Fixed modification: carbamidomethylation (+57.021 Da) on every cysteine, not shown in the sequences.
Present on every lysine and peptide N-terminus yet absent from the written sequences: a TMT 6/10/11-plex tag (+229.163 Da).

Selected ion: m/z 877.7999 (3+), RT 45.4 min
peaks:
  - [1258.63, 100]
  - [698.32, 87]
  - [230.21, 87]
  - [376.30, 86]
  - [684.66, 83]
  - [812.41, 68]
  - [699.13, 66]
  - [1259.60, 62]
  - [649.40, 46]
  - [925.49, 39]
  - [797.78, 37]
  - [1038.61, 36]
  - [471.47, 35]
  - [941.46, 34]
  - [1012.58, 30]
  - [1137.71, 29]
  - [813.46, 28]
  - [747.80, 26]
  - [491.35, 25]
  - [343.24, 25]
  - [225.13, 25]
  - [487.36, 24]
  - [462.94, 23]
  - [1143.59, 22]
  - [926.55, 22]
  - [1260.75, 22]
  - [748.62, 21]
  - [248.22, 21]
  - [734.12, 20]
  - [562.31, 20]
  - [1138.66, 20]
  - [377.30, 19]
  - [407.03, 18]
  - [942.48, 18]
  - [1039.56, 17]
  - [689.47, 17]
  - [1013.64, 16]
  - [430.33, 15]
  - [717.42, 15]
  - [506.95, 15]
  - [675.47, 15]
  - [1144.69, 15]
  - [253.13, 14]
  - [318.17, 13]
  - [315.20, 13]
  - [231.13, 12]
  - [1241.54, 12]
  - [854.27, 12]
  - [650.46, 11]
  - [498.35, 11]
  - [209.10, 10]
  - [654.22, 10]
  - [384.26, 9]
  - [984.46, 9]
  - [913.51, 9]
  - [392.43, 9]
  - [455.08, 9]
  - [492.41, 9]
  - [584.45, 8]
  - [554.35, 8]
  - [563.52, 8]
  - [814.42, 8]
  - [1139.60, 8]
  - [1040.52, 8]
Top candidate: LSGPNNEAMDHVVILYSADK (confidence 99%)
PTMs: only the fixed ones; Mass error: -0.0 ppm; Backbone bonds with an ion: 17 of 19; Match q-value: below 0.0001; Protein match: CAR-like soluble protein (Gm1123, Q1RME4); Location: 185-204; Organism: Mus musculus; Observed mass: 2630.378 Da
Labelled peaks: 376.30 -> y1 | 491.35 -> y2 | 562.31 -> y3 | 649.40 -> y4 | 812.41 -> y5 | 925.49 -> y6 | 1038.61 -> y7 | 1137.71 -> y8 | 343.24 -> b1 | 430.33 -> b2 | 487.36 -> b3 | 584.45 -> b4 | 941.46 -> b7 | 471.47 -> b7 2+ | 1012.58 -> b8 | 1143.59 -> b9 | 1258.63 -> b10 | 698.32 -> b11 2+ | 747.80 -> b12 2+ | 797.78 -> b13 2+ | 854.27 -> b14 2+ | 689.47 -> b11-H2O 2+ | 315.20 -> a1 | 913.51 -> a7 | 377.30 -> y1 iso1 | 492.41 -> y2 iso1 | 650.46 -> y4 iso1 | 813.46 -> y5 iso1 | 926.55 -> y6 iso1 | 942.48 -> b7 iso1 | 1013.64 -> b8 iso1 | 1039.56 -> y7 iso1 | 1138.66 -> y8 iso1 | 1144.69 -> b9 iso1 | 1259.60 -> b10 iso1

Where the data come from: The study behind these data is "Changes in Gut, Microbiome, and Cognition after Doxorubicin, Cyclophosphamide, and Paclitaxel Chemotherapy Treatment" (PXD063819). The sample was obtained from Mus musculus. Digestion was done with trypsin. Recorded on Orbitrap Eclipse. Fragment tolerance: 0.5 m/z.